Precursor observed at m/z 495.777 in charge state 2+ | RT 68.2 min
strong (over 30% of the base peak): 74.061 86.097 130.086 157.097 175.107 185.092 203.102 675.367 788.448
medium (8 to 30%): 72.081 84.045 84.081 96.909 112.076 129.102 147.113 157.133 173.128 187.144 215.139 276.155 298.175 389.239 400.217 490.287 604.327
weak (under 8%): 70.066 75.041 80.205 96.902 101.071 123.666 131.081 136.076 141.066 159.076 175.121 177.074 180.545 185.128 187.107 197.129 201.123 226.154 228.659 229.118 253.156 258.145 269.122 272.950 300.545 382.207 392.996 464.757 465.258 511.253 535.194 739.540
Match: TTLANTLEK
Estimated probability: 0.99
Competing matches: nothing close
Modifications: none | Elemental formula: C42H75N11O16 | Calculated monoisotopic mass: 989.5393 Da | Share of listed intensity explained: 76% | Bonds covered: 7 of 8 | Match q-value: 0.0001 | Order not shown by the fragments: none
Explained peaks:
74.06	a1
84.05	immonium E-H2O
84.08	immonium K-NH3
86.10	immonium L/I
129.10	y1-H2O
130.09	y1-NH3
147.11	y1
157.13	internal LA-CO
175.11	a2
185.09	b2-H2O
185.13	internal LA
187.14	internal TL-CO
197.13	internal TL-H2O
203.10	b2
215.14	internal TL
258.15	y2-H2O
276.16	y2
298.18	b3-H2O
389.24	y3
400.22	internal TLAN
490.29	y4
604.33	y5
675.37	y6
788.45	y7

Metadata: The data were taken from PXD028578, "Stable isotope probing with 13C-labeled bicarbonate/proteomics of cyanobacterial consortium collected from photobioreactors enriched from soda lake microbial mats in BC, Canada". Cell pellets lysed in SDT buffer with bead beating and heating; FASP tryptic digestion; nanoLC on 50 cm PepMap C18 column, 260 min gradient, Q Exactive Plus Orbitrap; 13C/12C of peptides by Calis-p. Sample conditions: organism: cyanobacterial consortium (Candidatus Phormidium alkaliphilum with heterotrophic bacteria); material: cell pellet; treatment: 13C-bicarbonate (2% 13C); setting: stirred photobioreactor, 16:8 h light:dark. Proteolysis: trypsin. Fragmented using HCD.